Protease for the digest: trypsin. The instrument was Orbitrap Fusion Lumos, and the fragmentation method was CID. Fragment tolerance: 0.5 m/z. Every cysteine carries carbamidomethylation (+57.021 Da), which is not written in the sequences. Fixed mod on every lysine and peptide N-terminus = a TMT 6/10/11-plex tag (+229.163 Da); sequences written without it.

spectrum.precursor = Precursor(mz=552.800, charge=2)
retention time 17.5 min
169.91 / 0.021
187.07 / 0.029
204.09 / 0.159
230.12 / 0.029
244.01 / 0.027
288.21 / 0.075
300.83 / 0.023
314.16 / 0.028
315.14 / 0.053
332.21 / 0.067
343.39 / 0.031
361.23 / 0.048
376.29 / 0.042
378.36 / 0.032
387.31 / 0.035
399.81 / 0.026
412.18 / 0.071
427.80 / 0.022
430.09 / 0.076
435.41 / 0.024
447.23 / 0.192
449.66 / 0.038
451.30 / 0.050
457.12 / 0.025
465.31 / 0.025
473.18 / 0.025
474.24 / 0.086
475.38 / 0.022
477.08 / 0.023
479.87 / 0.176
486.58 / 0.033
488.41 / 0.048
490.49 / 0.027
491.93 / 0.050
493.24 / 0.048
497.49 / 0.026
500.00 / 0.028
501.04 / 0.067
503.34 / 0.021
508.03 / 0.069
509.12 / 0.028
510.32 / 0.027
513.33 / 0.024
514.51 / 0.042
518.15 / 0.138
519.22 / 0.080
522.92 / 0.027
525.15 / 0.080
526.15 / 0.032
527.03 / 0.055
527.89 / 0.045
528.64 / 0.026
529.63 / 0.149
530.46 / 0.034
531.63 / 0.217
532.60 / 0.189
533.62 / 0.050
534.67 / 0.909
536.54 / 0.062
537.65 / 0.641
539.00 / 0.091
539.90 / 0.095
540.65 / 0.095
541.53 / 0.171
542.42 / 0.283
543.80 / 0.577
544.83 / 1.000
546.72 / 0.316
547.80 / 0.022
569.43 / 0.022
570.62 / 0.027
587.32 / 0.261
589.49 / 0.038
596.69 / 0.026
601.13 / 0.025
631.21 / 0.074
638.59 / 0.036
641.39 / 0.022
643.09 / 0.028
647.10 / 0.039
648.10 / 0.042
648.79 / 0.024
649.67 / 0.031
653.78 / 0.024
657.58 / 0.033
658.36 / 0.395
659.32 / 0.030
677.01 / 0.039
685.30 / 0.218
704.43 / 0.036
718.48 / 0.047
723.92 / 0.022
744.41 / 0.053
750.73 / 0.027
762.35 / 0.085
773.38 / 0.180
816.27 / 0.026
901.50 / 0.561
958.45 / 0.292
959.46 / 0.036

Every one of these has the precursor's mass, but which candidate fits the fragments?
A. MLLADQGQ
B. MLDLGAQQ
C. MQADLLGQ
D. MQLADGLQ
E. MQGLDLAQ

Choose A, MLLADQGQ.

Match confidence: firm, 99%
Peaks accounted for: 204.09 (y2), 332.21 (y3), 361.23 (b1), 430.09 (y4-NH3), 447.23 (y4), 474.24 (b2), 475.38 (b2 iso1), 518.15 (y5), 543.80 (p-H2O(2+)), 587.32 (b3), 631.21 (y6), 658.36 (b4), 659.32 (b4 iso1), 744.41 (y7), 773.38 (b5), 901.50 (b6), 958.45 (b7), 959.46 (b7 iso1)